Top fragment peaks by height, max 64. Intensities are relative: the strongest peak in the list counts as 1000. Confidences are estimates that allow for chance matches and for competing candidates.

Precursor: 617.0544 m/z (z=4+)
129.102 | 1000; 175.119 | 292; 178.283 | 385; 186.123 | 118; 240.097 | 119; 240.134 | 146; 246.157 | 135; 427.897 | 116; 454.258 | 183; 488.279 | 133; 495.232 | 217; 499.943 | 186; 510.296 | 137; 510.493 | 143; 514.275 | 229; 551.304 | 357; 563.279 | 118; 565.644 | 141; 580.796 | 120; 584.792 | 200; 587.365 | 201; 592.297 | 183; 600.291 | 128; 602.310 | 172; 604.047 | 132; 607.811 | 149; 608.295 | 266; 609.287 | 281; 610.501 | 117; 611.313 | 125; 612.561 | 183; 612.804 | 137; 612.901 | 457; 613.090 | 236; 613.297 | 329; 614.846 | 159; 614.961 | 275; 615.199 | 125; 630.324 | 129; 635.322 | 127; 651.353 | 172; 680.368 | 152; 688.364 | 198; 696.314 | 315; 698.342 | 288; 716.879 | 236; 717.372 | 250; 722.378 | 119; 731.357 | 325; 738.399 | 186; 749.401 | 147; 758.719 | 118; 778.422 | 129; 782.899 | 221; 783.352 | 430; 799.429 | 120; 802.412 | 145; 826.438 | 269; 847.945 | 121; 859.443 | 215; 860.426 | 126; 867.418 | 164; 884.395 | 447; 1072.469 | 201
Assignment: QPTNAAKKPAAESVGMTSSNSSSSK
Certainty: 90%
Competing matches: none found
Modified residues: none
Elemental formula: C99H169N31O40S
Calculated monoisotopic mass: 2464.1864 Da
Protein match: Serine/threonine-protein kinase 33 (Stk33, Q924X7)
Organism: Mus musculus
Precursor neutral mass: 2464.188 Da
Fragment matches:
129.102 | 1000 y1-H2O; 175.119 | 292 ?; 178.283 | 385 ?; 186.123 | 118 ?; 240.097 | 119 ?; 240.134 | 146 int(PAA); 246.157 | 135 ?; 427.897 | 116 ?; 454.258 | 183 ?; 488.279 | 133 ?; 495.232 | 217 y5; 499.943 | 186 ?; 510.296 | 137 ?; 510.493 | 143 ?; 514.275 | 229 ?; 551.304 | 357 ?; 563.279 | 118 ?; 565.644 | 141 ?; 580.796 | 120 ?; 584.792 | 200 ?; 587.365 | 201 ?; 592.297 | 183 ?; 600.291 | 128 ?; 602.310 | 172 ?; 604.047 | 132 ?; 607.811 | 149 ?; 608.295 | 266 ?; 609.287 | 281 y6; 610.501 | 117 ?; 611.313 | 125 ?; 612.561 | 183 parent-H2O++++; 612.804 | 137 parent-NH3++++; 612.901 | 457 ?; 613.090 | 236 ?; 613.297 | 329 ?; 614.846 | 159 ?; 614.961 | 275 ?; 615.199 | 125 ?; 630.324 | 129 ?; 635.322 | 127 ?; 651.353 | 172 ?; 680.368 | 152 ?; 688.364 | 198 b14-H2O++; 696.314 | 315 y7; 698.342 | 288 ?; 716.879 | 236 b15-H2O++; 717.372 | 250 b15-NH3++; 722.378 | 119 ?; 731.357 | 325 ?; 738.399 | 186 ?; 749.401 | 147 ?; 758.719 | 118 ?; 778.422 | 129 ?; 782.899 | 221 b16-NH3++; 783.352 | 430 y8; 799.429 | 120 ?; 802.412 | 145 ?; 826.438 | 269 ?; 847.945 | 121 ?; 859.443 | 215 ?; 860.426 | 126 ?; 867.418 | 164 ?; 884.395 | 447 y9; 1072.469 | 201 y11

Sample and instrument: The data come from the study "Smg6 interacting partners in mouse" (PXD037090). Material from Mus musculus was analysed. Cleaved with trypsin. The instrument in this experiment was LTQ Orbitrap Elite; ions were fragmented by HCD.